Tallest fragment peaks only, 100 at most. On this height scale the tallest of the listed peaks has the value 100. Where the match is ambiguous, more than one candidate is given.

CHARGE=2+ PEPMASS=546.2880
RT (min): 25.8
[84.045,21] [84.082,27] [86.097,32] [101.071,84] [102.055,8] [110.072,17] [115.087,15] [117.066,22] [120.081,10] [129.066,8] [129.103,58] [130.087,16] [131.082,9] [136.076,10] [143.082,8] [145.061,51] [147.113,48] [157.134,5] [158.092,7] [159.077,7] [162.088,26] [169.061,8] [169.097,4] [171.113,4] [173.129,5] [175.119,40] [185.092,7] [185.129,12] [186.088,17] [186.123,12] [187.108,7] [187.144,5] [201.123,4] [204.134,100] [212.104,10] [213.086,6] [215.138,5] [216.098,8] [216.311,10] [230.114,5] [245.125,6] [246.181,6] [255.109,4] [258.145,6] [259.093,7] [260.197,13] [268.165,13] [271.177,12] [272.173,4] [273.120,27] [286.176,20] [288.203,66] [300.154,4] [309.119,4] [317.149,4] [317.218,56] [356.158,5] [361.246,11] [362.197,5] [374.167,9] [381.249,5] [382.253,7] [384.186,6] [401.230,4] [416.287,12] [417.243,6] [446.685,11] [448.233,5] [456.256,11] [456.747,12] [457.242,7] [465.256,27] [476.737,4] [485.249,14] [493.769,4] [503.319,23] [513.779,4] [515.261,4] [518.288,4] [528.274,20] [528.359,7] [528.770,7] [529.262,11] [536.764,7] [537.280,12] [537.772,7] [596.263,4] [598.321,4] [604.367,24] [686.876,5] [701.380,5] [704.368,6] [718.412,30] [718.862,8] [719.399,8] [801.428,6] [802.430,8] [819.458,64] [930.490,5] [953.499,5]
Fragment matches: y1+ +K 147.113, y2+ +G 204.134, y3+ +L 317.218, y4+ +V 416.287, y5+ +S 503.319, y6+ +T 604.367, y7+ +N 718.412, y8+ +T 819.458, b2+ +SG 145.061, b3+ +Q 273.120, b4+ +T 374.167, y1-H2O+ 129.103, y1-NH3+ 130.087, y2-H2O+ 186.123, y2-NH3+ 187.108, y7-NH3+ 701.380, y8-NH3+ 802.430, y8-H2O++ 401.230, y9-NH3+ 930.490, y9-H2O++ 465.256, y10-H2O++ 493.769, b3-H2O+ 255.109, b4-H2O+ 356.158, a2+ 117.066, a3+ 245.125, prec-H2O++ 537.280, prec-NH3++ 537.772, int. GQ-CO 158.092, int. LG 171.113, int. GQ 186.088, int. QT-H2O 212.104, int. TN 216.098, int. QT 230.114, imm. Q-NH3 84.045, imm. K-NH3 84.082, imm. L/I 86.097, imm. Q 101.071
Leading candidate: SGQTNTSVLGK, 0.99
Molecular formula: C44H78N14O18; Monoisotopic mass: 1090.5619 Da; Cleavages seen: 9 of 10; Taxon: Ectocarpus siliculosus; Neutral mass: 1090.561 Da

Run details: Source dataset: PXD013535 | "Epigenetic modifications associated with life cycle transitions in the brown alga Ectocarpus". Sample origin: Ectocarpus siliculosus. Conditions of this sample: strain: Ec32; material: histones from isolated nuclei; extract: acid-extracted histones, SDS-PAGE gel band, protease digest. Proteins were cut into peptides with trypsin. Fragmentation: HCD; instrument: Q Exactive HF-X.